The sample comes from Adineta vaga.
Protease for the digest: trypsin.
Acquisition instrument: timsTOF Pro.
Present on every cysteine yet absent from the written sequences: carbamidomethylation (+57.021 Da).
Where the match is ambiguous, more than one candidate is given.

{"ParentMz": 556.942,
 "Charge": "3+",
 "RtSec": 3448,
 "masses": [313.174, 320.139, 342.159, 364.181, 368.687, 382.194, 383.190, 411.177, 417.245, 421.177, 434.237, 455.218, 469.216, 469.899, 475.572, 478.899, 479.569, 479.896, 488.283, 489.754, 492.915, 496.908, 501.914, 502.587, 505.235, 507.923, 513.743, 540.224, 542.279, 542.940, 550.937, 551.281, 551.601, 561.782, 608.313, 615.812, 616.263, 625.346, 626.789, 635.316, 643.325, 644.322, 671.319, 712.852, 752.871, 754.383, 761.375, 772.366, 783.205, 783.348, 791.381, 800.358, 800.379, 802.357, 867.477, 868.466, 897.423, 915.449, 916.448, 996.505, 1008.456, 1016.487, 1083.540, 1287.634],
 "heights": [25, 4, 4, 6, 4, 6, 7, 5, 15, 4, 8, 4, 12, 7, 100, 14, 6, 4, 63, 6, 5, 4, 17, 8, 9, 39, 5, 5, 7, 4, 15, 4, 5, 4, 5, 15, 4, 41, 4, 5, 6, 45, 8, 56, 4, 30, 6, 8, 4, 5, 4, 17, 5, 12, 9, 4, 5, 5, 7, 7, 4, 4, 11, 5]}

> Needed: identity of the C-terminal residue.
R, that is, arginine.

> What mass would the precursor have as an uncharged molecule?
1667.804 Da, calculated as (m/z − 1.00728) × 3.

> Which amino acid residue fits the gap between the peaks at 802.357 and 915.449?
Measured gap 113.092 versus residue mass 113.084: a match to leucine or isoleucine (L/I).

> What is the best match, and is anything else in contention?
FPHGYAELEHALER
Probability: 0.99
Next best: none close

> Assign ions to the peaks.
- 313.174: y5++
- 364.181: b3-H2O
- 368.687: y6-H2O++
- 382.194: b3
- 417.245: y3
- 434.237: y7++
- 475.572: y12+++
- 488.283: y4
- 489.754: y8-H2O++
- 507.923: y13+++
- 513.743: b9-H2O++
- 550.937: p-H2O+++
- 608.313: y5-NH3
- 615.812: y10++
- 625.346: y5
- 626.789: b11++
- 635.316: y11-H2O++
- 644.322: y11++
- 712.852: y12++
- 752.871: y13-NH3++
- 754.383: y6
- 761.375: y13++
- 802.357: b7
- 867.477: y7
- 897.423: b8-H2O
- 915.449: b8
- 996.505: y8
- 1287.634: y11